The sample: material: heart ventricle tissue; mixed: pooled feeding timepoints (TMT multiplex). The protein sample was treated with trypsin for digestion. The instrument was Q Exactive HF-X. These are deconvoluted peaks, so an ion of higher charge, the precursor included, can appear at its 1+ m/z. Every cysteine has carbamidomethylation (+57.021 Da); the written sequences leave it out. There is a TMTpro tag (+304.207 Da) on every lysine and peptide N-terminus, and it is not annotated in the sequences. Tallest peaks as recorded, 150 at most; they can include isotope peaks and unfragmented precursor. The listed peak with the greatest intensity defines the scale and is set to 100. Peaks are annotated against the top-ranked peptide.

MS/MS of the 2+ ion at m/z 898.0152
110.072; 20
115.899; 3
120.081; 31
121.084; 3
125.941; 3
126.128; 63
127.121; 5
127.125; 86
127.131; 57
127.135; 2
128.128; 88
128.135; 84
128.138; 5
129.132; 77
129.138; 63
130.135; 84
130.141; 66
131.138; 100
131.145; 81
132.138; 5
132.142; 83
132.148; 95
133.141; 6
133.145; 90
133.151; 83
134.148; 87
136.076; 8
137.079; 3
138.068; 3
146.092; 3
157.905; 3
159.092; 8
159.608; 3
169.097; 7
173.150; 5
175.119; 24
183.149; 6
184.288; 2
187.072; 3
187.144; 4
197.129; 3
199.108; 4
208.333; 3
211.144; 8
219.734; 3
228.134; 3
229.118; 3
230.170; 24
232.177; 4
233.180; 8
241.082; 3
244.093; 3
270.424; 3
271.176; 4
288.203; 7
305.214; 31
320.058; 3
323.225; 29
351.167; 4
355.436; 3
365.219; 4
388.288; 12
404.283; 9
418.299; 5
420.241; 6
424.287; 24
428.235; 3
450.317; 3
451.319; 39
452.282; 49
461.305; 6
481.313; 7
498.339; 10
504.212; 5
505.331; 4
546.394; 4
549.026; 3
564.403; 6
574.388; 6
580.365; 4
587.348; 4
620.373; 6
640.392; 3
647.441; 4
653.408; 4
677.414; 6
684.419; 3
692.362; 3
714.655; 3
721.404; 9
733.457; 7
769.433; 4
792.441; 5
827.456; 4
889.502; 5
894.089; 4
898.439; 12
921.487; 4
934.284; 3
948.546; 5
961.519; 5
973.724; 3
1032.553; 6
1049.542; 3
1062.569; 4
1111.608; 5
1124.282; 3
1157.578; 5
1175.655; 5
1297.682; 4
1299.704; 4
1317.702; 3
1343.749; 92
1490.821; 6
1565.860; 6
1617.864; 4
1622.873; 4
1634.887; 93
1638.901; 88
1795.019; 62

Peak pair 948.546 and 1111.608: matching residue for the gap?
Difference 163.062, in line with tyrosine (Y) (residue mass 163.063).

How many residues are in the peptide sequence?
12 residues.

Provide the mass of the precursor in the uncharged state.
The calculation (m/z − 1.00728) × 2 returns 1794.016 Da.

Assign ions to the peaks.
175.119  y1
288.203  y2
498.339  y4
684.419  y5
961.519  y7
1062.569  y8
1175.655  y9
1343.749  y11
452.282  b1
620.373  b3
733.457  b4
948.546  b6
1111.608  b7
1297.682  b8
271.176  y2-NH3
481.313  y4-NH3
424.287  a1
889.502  precursor-NH3^2
1795.019  precursor
120.081  immonium F
136.076  immonium Y
159.092  immonium W
305.214  cleaved tag
126.128  reporter ion
127.121  reporter ion
127.125  reporter ion
127.131  reporter ion
127.135  reporter ion
128.128  reporter ion
128.135  reporter ion
128.138  reporter ion
129.132  reporter ion
129.138  reporter ion
130.135  reporter ion
130.141  reporter ion
131.138  reporter ion
131.145  reporter ion
132.138  reporter ion
132.142  reporter ion
132.148  reporter ion
133.141  reporter ion
133.145  reporter ion
133.151  reporter ion
134.148  reporter ion
121.084  immonium F isotope

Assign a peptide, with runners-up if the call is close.
1) FPALTNYWPLIR (very high, 99%)

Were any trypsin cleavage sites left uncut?
No.